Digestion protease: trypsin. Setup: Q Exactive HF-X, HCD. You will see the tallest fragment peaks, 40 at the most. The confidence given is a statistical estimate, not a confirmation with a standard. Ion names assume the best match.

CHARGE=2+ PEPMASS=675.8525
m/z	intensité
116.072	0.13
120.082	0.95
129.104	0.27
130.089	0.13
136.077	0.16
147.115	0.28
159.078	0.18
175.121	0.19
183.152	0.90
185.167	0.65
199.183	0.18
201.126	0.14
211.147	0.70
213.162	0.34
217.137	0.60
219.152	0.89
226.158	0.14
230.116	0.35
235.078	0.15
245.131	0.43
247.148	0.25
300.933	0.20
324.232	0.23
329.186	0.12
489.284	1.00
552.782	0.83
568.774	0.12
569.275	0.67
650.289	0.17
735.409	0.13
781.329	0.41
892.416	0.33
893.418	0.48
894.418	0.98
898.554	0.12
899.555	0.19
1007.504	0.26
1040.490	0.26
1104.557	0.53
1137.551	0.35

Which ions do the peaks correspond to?
147.115 is y(1) +K, 650.289 is y(5), 781.329 is y(6) +M, 894.418 is y(7) +L, 1007.504 is y(8) +L, 1104.557 is y(9) +P, 552.782 is y(9)++, 247.148 is b(2) +FV, 129.104 is y(1)-H2O, 130.089 is y(1)-NH3, 219.152 is a(2), 324.232 is PLL internal, 120.082 is Imm-F

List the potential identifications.
1) FVPLLMDEMQK, 99%

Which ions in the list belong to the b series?
b2.